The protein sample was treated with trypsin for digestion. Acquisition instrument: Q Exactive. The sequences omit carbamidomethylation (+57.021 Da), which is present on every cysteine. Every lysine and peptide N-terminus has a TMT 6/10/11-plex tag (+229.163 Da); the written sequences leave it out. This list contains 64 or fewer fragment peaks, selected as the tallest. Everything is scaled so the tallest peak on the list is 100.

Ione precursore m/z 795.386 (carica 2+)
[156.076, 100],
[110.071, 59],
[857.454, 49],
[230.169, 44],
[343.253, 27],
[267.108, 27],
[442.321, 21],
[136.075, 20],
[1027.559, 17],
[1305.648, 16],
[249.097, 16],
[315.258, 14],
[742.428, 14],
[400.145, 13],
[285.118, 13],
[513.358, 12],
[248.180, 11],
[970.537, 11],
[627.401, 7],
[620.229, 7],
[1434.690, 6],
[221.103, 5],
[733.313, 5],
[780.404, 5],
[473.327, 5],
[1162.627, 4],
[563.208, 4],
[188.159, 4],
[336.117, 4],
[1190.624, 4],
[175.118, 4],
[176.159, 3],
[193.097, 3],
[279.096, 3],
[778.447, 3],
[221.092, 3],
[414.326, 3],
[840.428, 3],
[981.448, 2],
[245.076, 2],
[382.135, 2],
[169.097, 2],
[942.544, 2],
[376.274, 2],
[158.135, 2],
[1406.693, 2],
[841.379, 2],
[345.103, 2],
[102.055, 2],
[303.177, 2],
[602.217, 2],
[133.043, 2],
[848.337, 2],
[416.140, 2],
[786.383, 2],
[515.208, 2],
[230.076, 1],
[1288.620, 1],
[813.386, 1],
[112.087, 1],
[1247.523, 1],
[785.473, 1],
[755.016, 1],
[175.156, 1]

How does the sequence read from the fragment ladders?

Precursor at m/z 795.386 and 2+, hence neutral mass 1588.757 Da.

y series, C-terminal residue first, counted from water plus a proton (19.018):
y1 156.076: +137.058 = H
y2 285.118: +129.042 = E
y3 400.145: +115.027 = D
y4 563.208: +163.063 = Y
y5 620.229: +57.021 = G
y6 733.313: +113.084 = L/I
y7 848.337: +115.024 = D
y 1247.523: +399.186 = a stretch of undetermined residues
Intact peptide (MH+) less the final y ion: 342.24 = L/I with the terminal +229.16

Take a proton (1.007) as the start and read the b series from the N-terminus:
b1 343.253: +342.246 = L/I with the terminal +229.16
b2 442.321: +99.068 = V
b3 513.358: +71.037 = A
b4 627.401: +114.043 = N
b5 742.428: +115.027 = D
b6 857.454: +115.026 = D
b7 970.537: +113.083 = L/I
b8 1027.559: +57.022 = G
b9 1190.624: +163.065 = Y
b10 1305.648: +115.024 = D
b11 1434.690: +129.042 = E
Delta mass, final b ion to full peptide (MH+ minus water): 137.06 = H

The peptide comes out as IVANDDLGYDEH, calculated mass 1588.757 Da. These steps cannot tell L from I.

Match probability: 99%
Fragment assignments: 102.055 -> E immonium, 110.071 -> H immonium, 136.075 -> Y immonium, 156.076 -> y1, 193.097 -> int GY-CO, 221.092 -> int GY, 230.076 -> int ND, 230.169 -> whole tag, 245.076 -> int DE, 267.108 -> y2-H2O, 279.096 -> int YD, 285.118 -> y2, 315.258 -> a1, 336.117 -> int GYD, 343.253 -> b1, 345.103 -> int NDD, 382.135 -> y3-H2O, 400.145 -> y3, 414.326 -> a2, 416.140 -> int ANDD, 442.321 -> b2, 513.358 -> b3, 563.208 -> y4, 602.217 -> y5-H2O, 620.229 -> y5, 627.401 -> b4, 733.313 -> y6, 742.428 -> b5, 786.383 -> p-H2O++, 840.428 -> b6-NH3, 848.337 -> y7, 857.454 -> b6, 942.544 -> a7, 970.537 -> b7, 1027.559 -> b8, 1162.627 -> a9, 1190.624 -> b9, 1247.523 -> y11, 1288.620 -> b10-NH3, 1305.648 -> b10, 1406.693 -> a11, 1434.690 -> b11